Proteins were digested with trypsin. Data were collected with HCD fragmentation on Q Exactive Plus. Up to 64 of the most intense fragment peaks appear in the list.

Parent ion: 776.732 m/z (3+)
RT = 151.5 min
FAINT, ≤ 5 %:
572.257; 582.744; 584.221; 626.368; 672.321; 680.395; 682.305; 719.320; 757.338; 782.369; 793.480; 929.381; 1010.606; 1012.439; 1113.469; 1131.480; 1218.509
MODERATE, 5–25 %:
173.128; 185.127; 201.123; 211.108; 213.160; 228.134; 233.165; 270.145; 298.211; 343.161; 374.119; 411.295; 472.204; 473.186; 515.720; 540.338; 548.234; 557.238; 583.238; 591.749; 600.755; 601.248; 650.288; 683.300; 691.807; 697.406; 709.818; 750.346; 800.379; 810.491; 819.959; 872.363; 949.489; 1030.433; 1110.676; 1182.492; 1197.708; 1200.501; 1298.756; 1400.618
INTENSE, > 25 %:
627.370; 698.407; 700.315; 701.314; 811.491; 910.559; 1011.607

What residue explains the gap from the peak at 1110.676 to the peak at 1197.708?
They sit 87.032 apart, and that matches serine (S) (residue mass 87.032).

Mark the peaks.
- y1, 185.127
- y2, 298.211
- y3, 411.295
- y4, 540.338
- y5, 627.370
- y6, 698.407
- y7, 811.491
- y8, 910.559
- y9, 1011.607
- y10, 1110.676
- y11, 1197.708
- y12, 1298.756
- b2, 228.134
- b3, 343.161
- b4, 472.204
- b5, 601.248
- b6, 700.315
- b7, 757.338
- b8, 872.363
- b9, 929.381
- b10, 1030.433
- b11, 1131.480
- b12, 1218.509
- y6-H2O, 680.395
- y7-H2O, 793.480
- b2-NH3, 211.108
- b5-H2O, 583.238
- b5-NH3, 584.221
- b6-H2O, 682.305
- b11-H2O, 1113.469
- b12-H2O, 1200.501
- b14-H2O, 1400.618
- a6, 672.321
- VT-CO internal, 173.128
- VT internal, 201.123
- VL internal, 213.160
- DEE internal, 374.119
- DEEV internal, 473.186

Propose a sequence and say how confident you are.
VQDEEVGDGTTSVTVLASELLR[Label:13C(6)15N(4)] (prob. 99%)

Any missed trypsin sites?
No site was missed.